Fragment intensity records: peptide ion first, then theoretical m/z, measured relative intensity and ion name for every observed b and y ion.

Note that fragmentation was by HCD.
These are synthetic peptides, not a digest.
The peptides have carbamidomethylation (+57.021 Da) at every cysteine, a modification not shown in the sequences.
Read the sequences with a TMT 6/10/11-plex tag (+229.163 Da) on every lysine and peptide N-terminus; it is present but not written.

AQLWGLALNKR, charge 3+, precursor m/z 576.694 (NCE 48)
175.119	380	y(1)
266.692	30	y(2)²⁺
301.207	539	b(1)
323.714	10	y(3)²⁺
380.256	10	y(4)²⁺
415.774	20	y(5)²⁺
429.266	999	b(2)
472.316	60	y(6)²⁺
500.827	10	y(7)²⁺
532.377	30	y(2)
542.350	460	b(3)
593.867	30	y(8)²⁺
646.420	30	y(3)
650.409	20	y(9)²⁺
728.429	90	b(4)
759.504	40	y(4)
785.451	310	b(5)
830.541	50	y(5)
898.535	70	b(6)
943.625	20	y(6)
969.572	40	b(7)
1000.646	100	y(7)
1186.726	40	y(8)
1299.810	10	y(9)

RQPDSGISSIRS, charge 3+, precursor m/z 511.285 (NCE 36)
193.639	80	b(1)²⁺
257.669	120	b(2)²⁺
262.151	40	y(2)
363.708	999	b(4)²⁺
375.235	50	y(3)
386.271	60	b(1)
435.735	80	b(6)²⁺
462.267	120	y(4)
492.277	50	b(7)²⁺
535.793	60	b(8)²⁺
549.299	330	y(5)
579.309	190	b(9)²⁺
635.851	50	b(10)²⁺
719.405	150	y(7)
806.437	410	y(8)
1018.516	60	y(10)

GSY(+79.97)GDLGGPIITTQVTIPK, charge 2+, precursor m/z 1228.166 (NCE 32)
287.192	20	b(1)
376.276	100	y(1)
473.328	999	y(2)
586.413	90	y(3)
617.253	20	b(3)
687.460	120	y(4)
786.529	50	y(5)
789.302	210	b(5)
902.386	100	b(6)
914.587	30	y(6)
959.407	80	b(7)
1015.635	40	y(7)
1016.429	110	b(8)
1116.683	80	y(8)
1226.566	120	b(10)
1229.767	40	y(9)
1339.650	120	b(11)
1440.697	20	b(12)
1553.946	20	y(13)
1667.031	30	y(14)
1669.804	10	b(14)
1768.872	30	b(15)
1869.920	20	b(16)
1983.004	20	b(17)

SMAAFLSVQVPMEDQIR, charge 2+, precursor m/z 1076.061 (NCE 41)
175.119	490	y(1)
288.203	100	y(2)
317.202	789	b(1)
416.262	609	y(3)
448.243	749	b(2)
519.280	999	b(3)
531.289	170	y(4)
590.317	999	b(4)
660.331	40	y(5)
737.385	609	b(5)
791.372	20	y(6)
850.469	260	b(6)
888.424	200	y(7)
937.501	220	b(7)
987.493	60	y(8)
1036.570	30	b(8)
1115.551	30	y(9)
1164.628	50	b(9)
1214.620	40	y(10)
1301.652	70	y(11)
1414.736	40	y(12)
1561.804	20	y(13)

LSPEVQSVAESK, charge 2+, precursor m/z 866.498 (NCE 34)
343.254	759	b(1)
376.276	230	y(1)
430.286	999	b(2)
463.308	509	y(2)
592.350	220	y(3)
651.859	60	y(10)²⁺
656.382	340	b(4)
663.387	490	y(4)
695.375	40	y(11)²⁺
755.450	250	b(5)
762.456	160	y(5)
849.488	350	y(6)
883.509	230	b(6)
970.541	140	b(7)
977.547	250	y(7)
1069.609	130	b(8)
1076.615	180	y(8)
1140.646	110	b(9)
1205.657	40	y(9)
1269.689	120	b(10)
1302.710	579	y(10)
1356.721	60	b(11)
1389.742	350	y(11)

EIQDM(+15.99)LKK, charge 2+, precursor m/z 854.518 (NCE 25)
359.213	230	b(1)
376.276	290	y(1)
472.297	170	b(2)
497.330	599	y(4)²⁺
600.355	130	b(3)
618.873	110	y(6)²⁺
666.883	190	b(7)²⁺
675.415	310	y(7)²⁺
715.382	999	b(4)
733.534	90	y(2)
993.653	659	y(4)
1108.680	120	y(5)
1236.739	120	y(6)
1332.760	180	b(7)
1349.823	140	y(7)

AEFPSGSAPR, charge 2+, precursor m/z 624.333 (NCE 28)
175.119	340	y(1)
272.172	274	y(2)
301.207	538	b(1)
430.250	999	b(2)
577.318	746	b(3)
671.347	845	y(7)
761.403	121	b(5)
818.425	823	b(6)
905.457	285	b(7)
947.458	428	y(9)
976.494	746	b(8)
1073.547	154	b(9)

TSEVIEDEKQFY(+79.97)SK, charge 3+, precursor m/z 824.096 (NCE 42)
331.218	420	b(1)
376.276	400	y(1)
418.250	220	b(2)
463.308	380	y(2)
547.292	999	b(3)
646.361	619	b(4)
669.865	60	y(6)²⁺
706.337	160	y(3)
734.386	70	y(7)²⁺
745.411	100	b(9)²⁺
759.445	260	b(5)
809.440	90	b(10)²⁺
853.406	150	y(4)
882.975	60	b(11)²⁺
888.488	170	b(6)
912.963	20	y(10)²⁺
1003.515	370	b(7)
1070.534	20	y(13)²⁺
1132.557	110	b(8)

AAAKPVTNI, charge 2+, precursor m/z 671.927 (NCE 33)
246.145	50	y(2)
301.207	370	b(1)
347.193	50	y(3)
372.244	220	b(2)
400.773	789	b(4)²⁺
443.282	220	b(3)
449.300	80	b(5)²⁺
498.834	999	b(6)²⁺
543.314	310	y(5)
549.358	729	b(7)²⁺
606.379	999	b(8)²⁺
800.539	320	b(4)
900.572	120	y(6)
971.609	120	y(7)
996.661	50	b(6)
1042.646	200	y(8)

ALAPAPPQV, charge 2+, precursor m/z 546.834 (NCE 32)
246.145	20	y(2)
301.207	40	b(1)
343.198	160	y(3)
414.291	80	b(2)
440.250	579	y(4)
485.328	280	b(3)
582.381	80	b(4)
653.418	999	b(5)
750.471	10	b(6)